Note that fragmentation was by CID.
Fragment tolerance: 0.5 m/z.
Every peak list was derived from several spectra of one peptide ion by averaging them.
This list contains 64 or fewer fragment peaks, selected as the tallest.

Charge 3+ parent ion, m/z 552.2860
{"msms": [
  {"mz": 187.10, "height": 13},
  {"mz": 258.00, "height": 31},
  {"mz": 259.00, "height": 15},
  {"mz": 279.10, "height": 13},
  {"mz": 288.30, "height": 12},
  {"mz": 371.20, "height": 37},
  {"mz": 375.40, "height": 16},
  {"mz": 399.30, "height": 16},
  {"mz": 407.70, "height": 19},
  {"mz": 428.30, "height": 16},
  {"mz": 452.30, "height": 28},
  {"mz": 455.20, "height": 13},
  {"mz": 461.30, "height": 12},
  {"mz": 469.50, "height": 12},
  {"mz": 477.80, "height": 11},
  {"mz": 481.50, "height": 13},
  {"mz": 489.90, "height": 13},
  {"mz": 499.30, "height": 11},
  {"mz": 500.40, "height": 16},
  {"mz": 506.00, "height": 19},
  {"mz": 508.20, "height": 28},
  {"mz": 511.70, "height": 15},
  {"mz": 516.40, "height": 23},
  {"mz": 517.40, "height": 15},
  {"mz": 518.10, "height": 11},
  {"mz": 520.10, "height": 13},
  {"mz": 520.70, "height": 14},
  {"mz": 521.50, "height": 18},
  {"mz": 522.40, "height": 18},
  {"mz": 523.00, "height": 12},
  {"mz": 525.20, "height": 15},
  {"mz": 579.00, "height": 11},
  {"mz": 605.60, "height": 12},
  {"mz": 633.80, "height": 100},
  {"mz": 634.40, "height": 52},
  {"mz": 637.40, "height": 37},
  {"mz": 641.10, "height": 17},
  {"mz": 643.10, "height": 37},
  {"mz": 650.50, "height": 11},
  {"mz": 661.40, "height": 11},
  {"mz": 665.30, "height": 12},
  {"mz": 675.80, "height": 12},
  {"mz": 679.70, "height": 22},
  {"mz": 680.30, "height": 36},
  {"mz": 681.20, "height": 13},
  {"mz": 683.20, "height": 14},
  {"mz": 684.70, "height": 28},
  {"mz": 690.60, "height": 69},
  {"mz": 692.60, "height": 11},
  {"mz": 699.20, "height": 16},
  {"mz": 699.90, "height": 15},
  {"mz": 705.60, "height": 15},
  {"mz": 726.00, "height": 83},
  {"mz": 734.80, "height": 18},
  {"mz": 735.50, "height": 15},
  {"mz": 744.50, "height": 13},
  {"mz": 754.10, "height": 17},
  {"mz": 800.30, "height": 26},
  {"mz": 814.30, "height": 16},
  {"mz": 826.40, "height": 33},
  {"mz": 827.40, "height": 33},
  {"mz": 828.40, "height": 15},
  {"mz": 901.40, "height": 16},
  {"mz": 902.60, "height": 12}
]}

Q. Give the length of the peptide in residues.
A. Residues: 16.

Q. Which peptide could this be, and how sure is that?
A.
1) DAALGAALATYDFSLR (very high)

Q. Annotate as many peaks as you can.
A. 288.30 is y_2 | 522.40 is y_4 | 637.40 is y_5 | 800.30 is y_6 | 901.40 is y_7 | 579.00 is y_10^2 | 643.10 is y_12^2 | 734.80 is y_14^2 | 187.10 is b_2 | 258.00 is b_3 | 371.20 is b_4 | 499.30 is b_6 | 683.20 is b_8 | 641.10 is b_13^2 | 428.30 is b_10^2 or b_5

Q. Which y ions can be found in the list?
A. y2, y4, y5, y6, y7, y10, y12 and y14.

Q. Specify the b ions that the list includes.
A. b2, b3, b4, b6, b8 and b13.